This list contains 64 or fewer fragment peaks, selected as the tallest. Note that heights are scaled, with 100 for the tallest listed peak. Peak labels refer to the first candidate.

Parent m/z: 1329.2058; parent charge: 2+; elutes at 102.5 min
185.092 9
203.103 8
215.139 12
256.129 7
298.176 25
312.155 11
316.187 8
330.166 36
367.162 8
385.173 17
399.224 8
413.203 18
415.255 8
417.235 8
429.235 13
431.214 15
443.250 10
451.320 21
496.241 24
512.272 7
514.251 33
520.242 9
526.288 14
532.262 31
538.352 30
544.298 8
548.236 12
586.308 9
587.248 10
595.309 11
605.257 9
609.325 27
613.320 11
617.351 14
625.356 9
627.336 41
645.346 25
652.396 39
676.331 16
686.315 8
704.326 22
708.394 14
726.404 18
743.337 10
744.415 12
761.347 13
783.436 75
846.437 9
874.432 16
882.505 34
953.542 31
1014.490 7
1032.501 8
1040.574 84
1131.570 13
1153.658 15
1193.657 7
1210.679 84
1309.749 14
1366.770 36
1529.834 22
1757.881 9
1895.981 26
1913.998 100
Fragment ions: 185.092 -> b2-H2O | 203.103 -> b2 | 215.139 -> int(TL) | 256.129 -> int(PGT) | 298.176 -> b3-H2O | 312.155 -> int(LTD-H2O) | 316.187 -> b3 | 330.166 -> int(LTD) | 385.173 -> int(PGTE) | 399.224 -> b4-H2O | 417.235 -> b4 | 429.235 -> int(TDLV) | 431.214 -> int(TLTD) | 443.250 -> int(LTDL) | 451.320 -> y1 | 514.251 -> b5-H2O | 532.262 -> b5 | 538.352 -> y2 | 548.236 -> int(PGTEY) | 605.257 -> int(PGTEYG) | 617.351 -> a6 | 627.336 -> b6-H2O | 645.346 -> b6 | 652.396 -> y3 | 726.404 -> b7-H2O | 744.415 -> b7 | 783.436 -> y4 | 882.505 -> y5 | 953.542 -> y6 | 1040.574 -> y7 | 1153.658 -> y8 | 1193.657 -> y9-NH3 | 1210.679 -> y9 | 1309.749 -> y10 | 1366.770 -> y11 | 1529.834 -> y12 | 1895.981 -> y16-H2O | 1913.998 -> y16
Top candidate: TTLTDLVPGTEYGVGISAVMNSK(tmtpro)
Confidence: 0.99
Molecular formula: C110[13C]7H194N26[15N]2O39S | Monoisotopic mass: 2656.3954 Da | Error: +0.6 ppm | Bond coverage: 18 of 22 | Species: Rattus norvegicus

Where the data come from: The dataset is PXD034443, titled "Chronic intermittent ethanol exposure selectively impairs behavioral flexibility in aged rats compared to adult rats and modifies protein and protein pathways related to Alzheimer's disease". The material is from Rattus norvegicus. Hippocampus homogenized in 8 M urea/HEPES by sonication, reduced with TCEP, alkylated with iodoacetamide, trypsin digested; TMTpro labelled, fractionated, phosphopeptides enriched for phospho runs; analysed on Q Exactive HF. Sample conditions: material: hippocampus; time: young adult (8 weeks old at start); tmt mix: ethanol gavage and water gavage rats; fraction: 3. Enzyme used for proteolysis: trypsin. Analysis was carried out on Q Exactive HF.